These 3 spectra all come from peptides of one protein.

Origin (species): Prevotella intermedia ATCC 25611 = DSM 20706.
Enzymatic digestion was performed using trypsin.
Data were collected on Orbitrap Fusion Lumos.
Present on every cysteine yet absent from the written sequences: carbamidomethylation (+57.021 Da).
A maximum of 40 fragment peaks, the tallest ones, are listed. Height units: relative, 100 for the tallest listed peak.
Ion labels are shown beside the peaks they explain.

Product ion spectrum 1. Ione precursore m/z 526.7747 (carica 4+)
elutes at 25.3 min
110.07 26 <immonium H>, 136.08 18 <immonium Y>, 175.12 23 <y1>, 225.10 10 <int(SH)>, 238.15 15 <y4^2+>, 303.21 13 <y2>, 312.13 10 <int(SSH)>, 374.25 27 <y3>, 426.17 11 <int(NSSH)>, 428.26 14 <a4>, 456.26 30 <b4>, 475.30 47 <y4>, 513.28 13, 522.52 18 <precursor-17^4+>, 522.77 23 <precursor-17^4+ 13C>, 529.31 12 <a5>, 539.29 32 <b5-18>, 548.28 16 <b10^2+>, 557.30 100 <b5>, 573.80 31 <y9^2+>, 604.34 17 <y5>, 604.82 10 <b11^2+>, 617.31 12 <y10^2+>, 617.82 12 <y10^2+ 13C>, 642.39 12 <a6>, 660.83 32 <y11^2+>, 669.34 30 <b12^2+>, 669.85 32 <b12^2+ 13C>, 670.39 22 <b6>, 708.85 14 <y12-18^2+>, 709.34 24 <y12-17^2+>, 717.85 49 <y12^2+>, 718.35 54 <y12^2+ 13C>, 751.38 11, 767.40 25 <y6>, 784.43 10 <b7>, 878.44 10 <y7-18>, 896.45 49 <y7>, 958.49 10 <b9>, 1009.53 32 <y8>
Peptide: ERGITINSSHIEYETAKR - high, 99%

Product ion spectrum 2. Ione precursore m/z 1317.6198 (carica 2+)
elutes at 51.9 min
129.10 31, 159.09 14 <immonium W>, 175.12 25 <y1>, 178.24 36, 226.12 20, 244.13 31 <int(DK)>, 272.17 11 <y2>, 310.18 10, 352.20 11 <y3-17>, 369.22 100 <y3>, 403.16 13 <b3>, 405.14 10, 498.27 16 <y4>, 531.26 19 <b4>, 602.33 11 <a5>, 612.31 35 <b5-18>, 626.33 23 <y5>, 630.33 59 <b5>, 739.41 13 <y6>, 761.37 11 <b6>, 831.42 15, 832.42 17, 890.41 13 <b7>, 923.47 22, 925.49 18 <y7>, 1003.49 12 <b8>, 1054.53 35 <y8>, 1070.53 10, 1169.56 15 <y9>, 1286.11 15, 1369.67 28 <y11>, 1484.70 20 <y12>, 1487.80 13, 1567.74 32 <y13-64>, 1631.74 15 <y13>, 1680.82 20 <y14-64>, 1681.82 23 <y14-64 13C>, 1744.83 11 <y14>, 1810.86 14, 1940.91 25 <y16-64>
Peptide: WTDKVMELM(ox)DTVDEWIQEPPR - high, 99%

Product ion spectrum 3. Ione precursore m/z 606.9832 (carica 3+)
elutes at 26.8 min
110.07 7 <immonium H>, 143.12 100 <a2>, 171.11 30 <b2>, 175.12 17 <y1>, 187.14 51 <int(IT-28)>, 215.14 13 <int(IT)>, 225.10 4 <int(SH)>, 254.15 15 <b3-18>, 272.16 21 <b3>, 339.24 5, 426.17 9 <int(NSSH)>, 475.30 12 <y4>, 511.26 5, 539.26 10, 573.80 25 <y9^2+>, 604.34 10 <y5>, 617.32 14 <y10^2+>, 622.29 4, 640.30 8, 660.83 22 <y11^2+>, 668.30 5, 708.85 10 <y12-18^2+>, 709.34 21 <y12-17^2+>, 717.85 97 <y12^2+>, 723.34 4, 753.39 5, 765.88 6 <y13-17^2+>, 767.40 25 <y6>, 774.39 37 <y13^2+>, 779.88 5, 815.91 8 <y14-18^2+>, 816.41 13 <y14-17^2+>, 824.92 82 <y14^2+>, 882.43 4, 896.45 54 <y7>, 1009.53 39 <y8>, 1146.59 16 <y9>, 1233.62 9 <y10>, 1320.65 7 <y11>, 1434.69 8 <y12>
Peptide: GITINSSHIEYETAKR - high, 99%

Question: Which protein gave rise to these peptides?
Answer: Elongation factor Tu (tuf, A0A2A6EK37).

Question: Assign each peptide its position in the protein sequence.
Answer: ERGITINSSHIEYETAKR (60-77), GITINSSHIEYETAKR (62-77), WTDKVMELMDTVDEWIQEPPR (186-206).

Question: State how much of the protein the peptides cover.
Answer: 39 of its 396 residues (10%).